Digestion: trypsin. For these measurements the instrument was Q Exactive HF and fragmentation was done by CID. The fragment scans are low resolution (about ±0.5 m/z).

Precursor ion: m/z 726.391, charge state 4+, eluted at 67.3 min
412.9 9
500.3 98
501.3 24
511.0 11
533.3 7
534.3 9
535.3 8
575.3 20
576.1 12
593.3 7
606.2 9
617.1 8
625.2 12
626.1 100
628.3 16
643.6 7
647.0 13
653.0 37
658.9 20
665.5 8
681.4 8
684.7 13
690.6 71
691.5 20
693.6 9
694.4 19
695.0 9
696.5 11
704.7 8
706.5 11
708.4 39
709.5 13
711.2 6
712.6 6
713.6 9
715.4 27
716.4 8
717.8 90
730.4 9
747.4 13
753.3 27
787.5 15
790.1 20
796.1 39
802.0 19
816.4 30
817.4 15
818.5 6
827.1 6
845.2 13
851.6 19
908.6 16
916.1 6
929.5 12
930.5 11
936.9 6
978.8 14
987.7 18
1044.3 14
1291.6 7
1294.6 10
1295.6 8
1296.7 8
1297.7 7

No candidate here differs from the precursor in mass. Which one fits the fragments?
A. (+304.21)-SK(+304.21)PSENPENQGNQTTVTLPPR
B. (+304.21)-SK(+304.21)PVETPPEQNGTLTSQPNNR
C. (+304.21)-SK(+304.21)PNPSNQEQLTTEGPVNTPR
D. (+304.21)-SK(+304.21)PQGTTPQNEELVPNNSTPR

Candidate B, (+304.21)-SK(+304.21)PVETPPEQNGTLTSQPNNR.

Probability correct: 0.99
Annotation:
m/z 626.1: b6 2+
m/z 500.3: y4
m/z 816.4: y7
m/z 715.4: y6
m/z 501.3: y4 13C
m/z 575.3: b5 2+
m/z 851.6: b10 2+
m/z 987.7: b13 2+
m/z 628.3: y5
m/z 908.6: b11 2+
m/z 817.4: y7 13C
m/z 787.5: b9 2+
m/z 1044.3: b14 2+
m/z 929.5: y8
m/z 511.0: b4 2+
m/z 412.9: b2 2+
m/z 665.5: y12 2+
m/z 716.4: y6 13C
m/z 827.1: y15 2+
m/z 936.9: b12 2+